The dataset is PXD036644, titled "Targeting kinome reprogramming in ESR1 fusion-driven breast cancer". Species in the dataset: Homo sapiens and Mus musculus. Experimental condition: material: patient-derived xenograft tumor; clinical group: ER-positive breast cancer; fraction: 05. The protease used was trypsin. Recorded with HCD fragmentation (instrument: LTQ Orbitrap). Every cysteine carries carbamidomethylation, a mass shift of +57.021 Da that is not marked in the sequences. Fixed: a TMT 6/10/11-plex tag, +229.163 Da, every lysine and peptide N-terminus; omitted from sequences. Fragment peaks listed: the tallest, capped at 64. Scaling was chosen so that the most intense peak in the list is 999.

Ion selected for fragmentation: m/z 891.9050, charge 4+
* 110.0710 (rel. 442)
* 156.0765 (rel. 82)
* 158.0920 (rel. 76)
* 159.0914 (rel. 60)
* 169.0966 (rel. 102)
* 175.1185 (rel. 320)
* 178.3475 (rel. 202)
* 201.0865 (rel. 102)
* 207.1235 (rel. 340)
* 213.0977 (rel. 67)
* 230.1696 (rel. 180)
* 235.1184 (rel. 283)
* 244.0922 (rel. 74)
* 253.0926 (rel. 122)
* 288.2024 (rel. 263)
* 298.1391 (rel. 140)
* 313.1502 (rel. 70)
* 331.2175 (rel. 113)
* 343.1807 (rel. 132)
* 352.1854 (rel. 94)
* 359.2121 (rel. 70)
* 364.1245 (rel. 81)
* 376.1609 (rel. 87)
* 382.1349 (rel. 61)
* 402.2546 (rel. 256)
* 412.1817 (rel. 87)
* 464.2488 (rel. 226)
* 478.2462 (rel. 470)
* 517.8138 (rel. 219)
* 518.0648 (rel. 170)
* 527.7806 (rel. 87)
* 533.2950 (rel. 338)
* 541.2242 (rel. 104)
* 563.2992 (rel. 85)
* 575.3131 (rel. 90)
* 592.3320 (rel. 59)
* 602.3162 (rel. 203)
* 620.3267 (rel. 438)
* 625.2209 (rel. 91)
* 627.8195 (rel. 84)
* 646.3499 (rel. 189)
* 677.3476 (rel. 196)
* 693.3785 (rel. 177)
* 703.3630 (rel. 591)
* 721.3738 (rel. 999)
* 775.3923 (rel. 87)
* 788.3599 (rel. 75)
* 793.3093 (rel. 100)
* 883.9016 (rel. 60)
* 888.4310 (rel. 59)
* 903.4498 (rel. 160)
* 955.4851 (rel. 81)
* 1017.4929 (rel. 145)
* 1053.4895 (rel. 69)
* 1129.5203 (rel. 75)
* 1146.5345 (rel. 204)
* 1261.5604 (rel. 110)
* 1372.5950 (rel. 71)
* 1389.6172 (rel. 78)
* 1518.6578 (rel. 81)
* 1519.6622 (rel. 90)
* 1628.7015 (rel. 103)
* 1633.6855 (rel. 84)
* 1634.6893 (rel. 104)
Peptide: TAMSTPHVAEPAENEHDEQDENGAEASAELR
Match confidence: high
Modifications: only the fixed ones
Calculated monoisotopic mass: 3563.5910 Da
Bonds covered: 21 of 30
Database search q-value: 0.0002
Source protein: Moesin (Msn, P26041)
Location: 465-495
Organism: Mus musculus
Identified fragments:
721.3738 b_5
703.3630 b_5-H2O
478.2462 b_7²⁺
110.0710 immonium H
620.3267 b_4
207.1235 internal PH-CO
533.2950 b_3
175.1185 y_1
235.1184 internal PH
288.2024 y_2
402.2546 b_2
1146.5345 y_11
602.3162 b_4-H2O
646.3499 y_6
230.1696 tag ion
693.3785 a_5
903.4498 y_9
1017.4929 y_10
298.1391 internal AEP
253.0926 internal HD
331.2175 b_1
1261.5604 y_12
541.2242 internal PAENE
1634.6893 y_15 iso1
169.0966 internal PA
201.0865 internal AE
1519.6622 y_14 iso1
575.3131 y_5
527.7806 b_8²⁺
412.1817 internal PAEN
775.3923 y_7
563.2992 b_9²⁺
627.8195 b_10²⁺
1633.6855 y_15
364.1245 internal EHD-H2O
955.4851 b_7
1518.6578 y_14
1389.6172 y_13
158.0920 y_1-NH3
244.0922 internal EN
1372.5950 y_13-NH3
382.1349 internal EHD
592.3320 a_4